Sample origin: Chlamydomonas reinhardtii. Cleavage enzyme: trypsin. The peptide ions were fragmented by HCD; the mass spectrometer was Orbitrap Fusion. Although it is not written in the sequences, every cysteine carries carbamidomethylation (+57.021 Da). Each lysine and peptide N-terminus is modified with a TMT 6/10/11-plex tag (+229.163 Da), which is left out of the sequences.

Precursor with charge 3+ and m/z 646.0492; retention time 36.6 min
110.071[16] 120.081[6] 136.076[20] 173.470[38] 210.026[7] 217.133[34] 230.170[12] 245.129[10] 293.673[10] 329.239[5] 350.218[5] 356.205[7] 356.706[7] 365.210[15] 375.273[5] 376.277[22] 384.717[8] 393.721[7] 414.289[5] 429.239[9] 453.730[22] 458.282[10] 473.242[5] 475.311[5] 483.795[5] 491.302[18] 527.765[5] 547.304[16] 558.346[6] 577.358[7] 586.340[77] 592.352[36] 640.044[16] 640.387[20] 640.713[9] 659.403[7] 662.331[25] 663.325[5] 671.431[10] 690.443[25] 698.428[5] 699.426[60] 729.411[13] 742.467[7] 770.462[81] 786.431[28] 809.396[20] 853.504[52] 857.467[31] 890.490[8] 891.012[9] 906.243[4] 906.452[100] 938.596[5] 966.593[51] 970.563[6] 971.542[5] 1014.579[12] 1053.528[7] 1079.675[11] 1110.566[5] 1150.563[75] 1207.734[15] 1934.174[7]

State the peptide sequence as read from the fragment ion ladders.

Charge 3+ and m/z 646.0492 put the neutral mass of the precursor at 1935.126 Da.

For the y series, read from the C-terminus and start from water plus a proton (19.018):
y1 376.277: +357.259 = K(+229.16)
y2 491.302: +115.025 = D
y3 592.352: +101.050 = T
y4 729.411: +137.059 = H
y5 786.431: +57.020 = G
y6 857.467: +71.036 = A
y7 970.563: +113.096 = L/I
MH+ - last y ion: 965.57 = unidentified residues

Start at 1.007 (a proton) and follow the b series from the N-terminus:
b 577.358: +576.351 = unidentified residues
b 690.443: +113.085 = L/I
b 853.504: +163.061 = Y
b 966.593: +113.089 = L/I
b 1079.675: +113.082 = L/I
b 1207.734: +128.059 = possibly Q, or A + G

That gives [gap 576.351]LYLLAGHTDK; these steps do not settle the rest. L stands for leucine or isoleucine, which have the same mass.

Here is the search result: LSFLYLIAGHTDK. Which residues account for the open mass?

- [TMT6plex]-LSF: calculated 576.347, observed 576.351
Total: 1935.124 Da calculated, 1935.126 Da from the precursor.

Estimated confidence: firm
What each peak is: 376.277 y1, 491.302 y2, 592.352 y3, 729.411 y4, 365.210 y4++, 786.431 y5, 393.721 y5++, 857.467 y6, 429.239 y6++, 970.563 y7, 577.358 b3, 690.443 b4, 853.504 b5, 966.593 b6, 1079.675 b7, 1207.734 b9, 356.205 y4-H2O++, 384.717 y5-H2O++, 938.596 a6, 640.044 parent-H2O+++, 110.071 imm H, 120.081 imm F, 136.076 imm Y, 230.170 cleaved tag